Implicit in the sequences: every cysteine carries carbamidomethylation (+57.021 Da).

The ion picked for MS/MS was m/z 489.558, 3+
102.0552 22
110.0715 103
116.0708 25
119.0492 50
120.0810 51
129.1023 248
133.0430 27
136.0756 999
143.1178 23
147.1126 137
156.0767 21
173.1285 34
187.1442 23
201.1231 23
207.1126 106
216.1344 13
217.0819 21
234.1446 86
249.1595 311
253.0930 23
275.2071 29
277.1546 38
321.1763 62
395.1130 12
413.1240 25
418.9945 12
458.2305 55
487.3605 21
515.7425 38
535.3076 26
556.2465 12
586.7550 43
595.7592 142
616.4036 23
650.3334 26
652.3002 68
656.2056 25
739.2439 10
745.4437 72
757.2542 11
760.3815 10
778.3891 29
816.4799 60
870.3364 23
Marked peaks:
| m/z | ion |
|---|---|
| 147.1126 | y1 +K |
| 234.1446 | y2 +S |
| 321.1763 | y3 +S |
| 535.3076 | y5 +TL |
| 650.3334 | y6 +D |
| 778.3891 | y7 +Q |
| 458.2305 | y8++ +H |
| 515.7425 | y9++ +D |
| 595.7592 | y10++ +C |
| 652.3002 | y11++ +I |
| 277.1546 | b2 +YI |
| 129.1023 | y1-H2O |
| 216.1344 | y2-H2O |
| 760.3815 | y7-H2O |
| 586.7550 | y10-H2O++ |
| 249.1595 | a2 |
| 173.1285 | internal-LS-CO |
| 201.1231 | internal-LS |
| 217.0819 | internal-DT |
| 253.0930 | internal-DH |
| 413.1240 | internal-CDH |
| 110.0715 | imm(H) |
| 133.0430 | imm(C(cam)) |
| 136.0756 | imm(Y) |
Candidates: {"YICDHQDTLSSK": 0.99}
Modified residues: only the fixed ones
Formula: C61H95N17O23S
Calculated monoisotopic mass: 1465.6507 Da
Matched intensity: 80%
Bond coverage: 10 of 11
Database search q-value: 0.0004
Likely interfering peptide: YAEELVKK, charge 2, m/z 490.28; its peaks: y2 275.2071, y4 487.3605, y5 616.4036, y6 745.4437, y7 816.4799

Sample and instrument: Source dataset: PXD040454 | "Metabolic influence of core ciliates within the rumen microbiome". Species sampled: Capra hircus. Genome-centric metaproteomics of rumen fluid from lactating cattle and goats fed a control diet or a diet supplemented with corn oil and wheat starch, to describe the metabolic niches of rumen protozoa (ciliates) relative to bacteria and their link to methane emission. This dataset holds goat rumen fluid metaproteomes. Recorded for this sample: material: rumen fluid. Peptides were produced with trypsin as the protease. Acquisition instrument: Q Exactive HF.